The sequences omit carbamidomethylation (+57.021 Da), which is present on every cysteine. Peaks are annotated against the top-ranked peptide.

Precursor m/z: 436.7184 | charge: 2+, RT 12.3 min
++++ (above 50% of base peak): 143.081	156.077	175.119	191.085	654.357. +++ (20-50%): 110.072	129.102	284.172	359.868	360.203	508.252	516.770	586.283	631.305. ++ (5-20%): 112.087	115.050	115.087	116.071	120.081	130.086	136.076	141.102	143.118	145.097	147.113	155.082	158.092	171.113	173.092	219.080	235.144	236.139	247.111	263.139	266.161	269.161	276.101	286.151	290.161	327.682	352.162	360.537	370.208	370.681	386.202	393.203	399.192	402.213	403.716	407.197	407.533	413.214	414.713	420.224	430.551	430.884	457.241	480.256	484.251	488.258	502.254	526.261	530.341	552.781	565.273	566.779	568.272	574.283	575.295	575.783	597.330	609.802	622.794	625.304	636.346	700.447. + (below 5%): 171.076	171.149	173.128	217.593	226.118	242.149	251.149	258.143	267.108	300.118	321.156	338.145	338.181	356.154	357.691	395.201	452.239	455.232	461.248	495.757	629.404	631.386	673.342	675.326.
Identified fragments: 110.072 = immonium H, 129.102 = y1-H2O, 130.086 = y1-NH3, 147.113 = y1, 191.085 = a2, 219.080 = b2, 242.149 = int. GLA, 266.161 = y2-H2O, 276.101 = b3, 284.172 = y2, 327.682 = y6 2+, 338.145 = int. AEH, 393.203 = y7 2+, 395.201 = y3-H2O, 413.214 = y3, 484.251 = y4, 597.330 = y5, 636.346 = y6-H2O, 654.357 = y6
Top candidate: SMGLAEHK 0.99
Modified residues: none
Formula: C36H61N11O12S
Monoisotopic mass: 871.4222 Da
Share of listed intensity explained: 30%
Cleavages seen: 7 of 7
Measured neutral mass: 871.422 Da
Order not shown by the fragments: none

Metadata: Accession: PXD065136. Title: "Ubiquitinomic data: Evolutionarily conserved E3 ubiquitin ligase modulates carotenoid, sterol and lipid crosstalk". Species: Phaffia rhodozyma. Experimental condition: strain: CBS 6938; material: cells; time: 12 h culture; extract: K-ε-GG ubiquitin remnant peptide enrichment. enzyme=trypsin. The fragmentation method was HCD, and the measurements were made on Q Exactive HF-X.